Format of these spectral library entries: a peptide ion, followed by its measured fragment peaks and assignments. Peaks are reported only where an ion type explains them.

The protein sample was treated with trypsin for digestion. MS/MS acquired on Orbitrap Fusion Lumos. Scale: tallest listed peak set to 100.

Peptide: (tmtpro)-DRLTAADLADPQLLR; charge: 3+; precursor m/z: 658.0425
175.118 8 y1
226.118 12 PQ internal
271.176 2 y2-NH3
288.675 2 b2^2
305.214 2 intact tag
339.202 5 PQL internal
384.260 2 y3-NH3
401.286 2 y3
420.240 2 b1
524.290 27 b7^2
559.315 2 b2-NH3
580.832 5 b8^2
609.372 4 y5-NH3
616.350 5 b9^2
626.397 100 y5
673.864 45 b10^2
741.424 2 y6
773.446 2 b4-NH3
776.943 3 y14^2
777.443 3 y14^2 M+1
786.417 3 b12^2
786.920 6 b12^2 M+1
812.462 3 y7
925.546 7 y8
1030.544 2 b7-NH3
1346.722 2 b10
Assignment confidence: near certain, 99%

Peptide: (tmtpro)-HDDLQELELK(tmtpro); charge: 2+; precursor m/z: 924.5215
305.214 26 intact tag
414.279 31 a1
442.274 57 b1
451.320 100 y1
557.301 52 b2
564.405 52 y2
672.328 85 b3
693.445 43 y3
785.411 40 b4
806.529 36 y4
913.470 44 b5
915.516 76 parent-H2O^2
935.579 57 y5
1042.517 67 b6
1063.632 26 y6
1155.593 40 b7
1176.721 21 y7
1284.641 60 b8
1291.741 38 y8
1397.726 34 b9
1406.775 25 y9
Assignment confidence: near certain, 99%

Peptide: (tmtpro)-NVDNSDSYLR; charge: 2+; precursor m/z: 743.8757
175.119 27 y1
251.102 2 SY internal
271.176 9 y2-NH3
288.203 2 y2
305.214 4 intact tag
391.263 2 a1
419.257 17 b1
434.238 3 y3-NH3
451.265 6 y3
490.330 4 a2
518.324 8 b2
520.286 3 y4-H2O
521.269 2 y4-NH3
538.297 100 y4
633.352 25 b3
636.297 3 y5-NH3
653.323 4 y5
734.870 8 parent-H2O^2
735.363 11 parent-NH3^2
740.356 3 y6
747.392 7 b4
834.427 3 b5
836.387 3 y7-H2O
837.374 6 y7-NH3
854.398 72 y7
949.454 32 b6
951.416 2 y8-H2O
952.399 4 y8-NH3
969.426 15 y8
1018.475 9 b7-H2O
1036.484 14 b7
1068.491 10 y9
1171.551 4 a8
1181.541 4 b8-H2O
1199.550 9 b8
Assignment confidence: near certain, 99%